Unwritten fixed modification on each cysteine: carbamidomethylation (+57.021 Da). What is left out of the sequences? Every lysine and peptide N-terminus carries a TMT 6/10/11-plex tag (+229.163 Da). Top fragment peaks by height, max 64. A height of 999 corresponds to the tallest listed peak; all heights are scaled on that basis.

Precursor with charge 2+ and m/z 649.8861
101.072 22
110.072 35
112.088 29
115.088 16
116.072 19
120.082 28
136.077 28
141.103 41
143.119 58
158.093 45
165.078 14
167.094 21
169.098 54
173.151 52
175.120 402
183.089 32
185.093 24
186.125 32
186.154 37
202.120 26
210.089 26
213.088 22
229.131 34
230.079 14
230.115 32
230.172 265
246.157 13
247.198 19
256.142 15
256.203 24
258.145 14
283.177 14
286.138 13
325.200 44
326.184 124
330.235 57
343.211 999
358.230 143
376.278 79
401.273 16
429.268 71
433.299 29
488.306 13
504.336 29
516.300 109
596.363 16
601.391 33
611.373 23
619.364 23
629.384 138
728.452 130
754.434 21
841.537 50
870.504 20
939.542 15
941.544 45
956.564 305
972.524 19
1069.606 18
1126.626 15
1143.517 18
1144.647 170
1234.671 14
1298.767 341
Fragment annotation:
| m/z | ion |
|---|---|
| 175.120 | y1 |
| 246.157 | y2 |
| 343.211 | y3 |
| 870.504 | y8 |
| 941.544 | y9 |
| 358.230 | b1 |
| 429.268 | b2 |
| 516.300 | b3 |
| 629.384 | b4 |
| 728.452 | b5 |
| 841.537 | b6 |
| 956.564 | b7 |
| 158.093 | y1-NH3 |
| 229.131 | y2-NH3 |
| 325.200 | y3-H2O |
| 326.184 | y3-NH3 |
| 611.373 | b4-H2O |
| 939.542 | b7-NH3 |
| 330.235 | a1 |
| 401.273 | a2 |
| 488.306 | a3 |
| 601.391 | a4 |
| 1298.767 | p |
| 141.103 | PA-CO internal |
| 169.098 | PA internal |
| 185.093 | DP-CO internal |
| 213.088 | DP internal |
| 101.072 | imm. Q |
| 112.088 | imm. R-NH3 |
| 230.172 | whole tag |
Top hit: QASLVLDPAR, probability 99%
PTMs: only the fixed ones | Molecular formula: C54[13C]4H100N15[15N]O17 | Mass error: +1.5 ppm | Matched intensity: 78% | Cleavages seen: 9 of 9 | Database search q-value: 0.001 | Neutral mass: 1297.758 Da

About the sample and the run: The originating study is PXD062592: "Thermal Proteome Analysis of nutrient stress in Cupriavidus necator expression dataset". The sample material stems from Cupriavidus necator H16. Protein digestion was performed with trypsin. Instrument used: Q Exactive. Processing: isotope clusters collapsed and converted to charge 1; other peaks left as measured.